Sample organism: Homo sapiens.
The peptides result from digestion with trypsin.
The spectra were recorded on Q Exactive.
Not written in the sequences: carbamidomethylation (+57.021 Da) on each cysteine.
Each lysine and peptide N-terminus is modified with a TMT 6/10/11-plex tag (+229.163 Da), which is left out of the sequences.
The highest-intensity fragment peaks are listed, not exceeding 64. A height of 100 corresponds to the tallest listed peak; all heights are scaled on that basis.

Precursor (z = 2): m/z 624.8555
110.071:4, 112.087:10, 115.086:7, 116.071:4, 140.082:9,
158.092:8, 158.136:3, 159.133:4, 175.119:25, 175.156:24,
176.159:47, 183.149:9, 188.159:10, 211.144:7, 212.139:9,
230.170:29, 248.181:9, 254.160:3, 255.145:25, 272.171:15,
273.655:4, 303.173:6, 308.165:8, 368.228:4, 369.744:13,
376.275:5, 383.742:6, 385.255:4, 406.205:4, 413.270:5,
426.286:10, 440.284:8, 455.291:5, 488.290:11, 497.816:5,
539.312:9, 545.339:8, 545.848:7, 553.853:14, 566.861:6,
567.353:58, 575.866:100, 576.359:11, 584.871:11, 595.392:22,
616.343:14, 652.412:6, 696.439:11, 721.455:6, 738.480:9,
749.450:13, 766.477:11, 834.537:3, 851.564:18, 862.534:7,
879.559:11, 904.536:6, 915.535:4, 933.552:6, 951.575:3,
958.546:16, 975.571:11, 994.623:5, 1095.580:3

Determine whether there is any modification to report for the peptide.
Yes, report phosphorylation on S1.

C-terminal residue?
R (arginine).

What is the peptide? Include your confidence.
#1 S(+79.97)RTPLLPR (fairly confident)

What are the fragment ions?
ion	m/z
immonium R-NH3	112.087
y1-NH3	158.092
y1	175.119
tag ion	230.170
y2-H2O	254.160
y2-NH3	255.145
y2	272.171
y3-NH3	368.228
b5-H3PO4^2+	383.742
y3	385.255
b6-H3PO4^2+	440.284
b2-H3PO4	455.291
prec-H3PO4^2+	575.866
y5	595.392
prec-NH3^2+	616.343
y6	696.439
b5-H3PO4	766.477
y7-H2O	834.537
b6-H3PO4	879.559

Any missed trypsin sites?
The sequence shows 1: after R2.

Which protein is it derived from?
Serine/arginine repetitive matrix protein 2 (SRRM2, Q9UQ35), residues 2032 to 2039.

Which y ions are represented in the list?
y1, y2, y3, y5 and y6.